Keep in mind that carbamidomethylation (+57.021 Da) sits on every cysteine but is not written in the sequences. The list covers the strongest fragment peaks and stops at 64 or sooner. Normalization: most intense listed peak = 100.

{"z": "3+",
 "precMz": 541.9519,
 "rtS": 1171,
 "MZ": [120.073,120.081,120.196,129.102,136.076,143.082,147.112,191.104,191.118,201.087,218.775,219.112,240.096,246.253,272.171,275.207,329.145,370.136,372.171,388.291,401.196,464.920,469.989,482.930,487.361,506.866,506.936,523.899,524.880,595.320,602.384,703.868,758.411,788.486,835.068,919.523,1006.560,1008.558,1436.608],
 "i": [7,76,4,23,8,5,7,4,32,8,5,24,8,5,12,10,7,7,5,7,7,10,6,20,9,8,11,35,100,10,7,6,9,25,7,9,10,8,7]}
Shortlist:
1) FAAEQASMSVDVIKK [almost certain, 99%]
Modifications: none
Molecular formula: C71H118N18O23S
Calculated monoisotopic mass: 1622.8338 Da
Cleavages seen: 9 of 14
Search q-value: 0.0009
Neutral mass: 1622.834 Da
Order not fixed by the main ion series: F1-A2, A3-A6, S9-V10
Matched peaks:
mz,ion
147.112,y1
275.207,y2
388.291,y3
487.361,y4
602.384,y5
788.486,y7
919.523,y8
1006.560,y9
219.112,b2
129.102,y1-H2O
191.118,a2
329.145,int. AEQ
120.081,imm. F

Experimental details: The sample: organism: Arabidopsis thaliana; strain: Columbia; material: native 2D gel piece of submerged culture medium; genotype: wild type; medium: B5 liquid medium with 1% sucrose; extract: in-gel Lys-C/trypsin digest; in-gel activity: negative control spot. enzyme=trypsin. Instrument used: Q Exactive. Fragmentation used: HCD.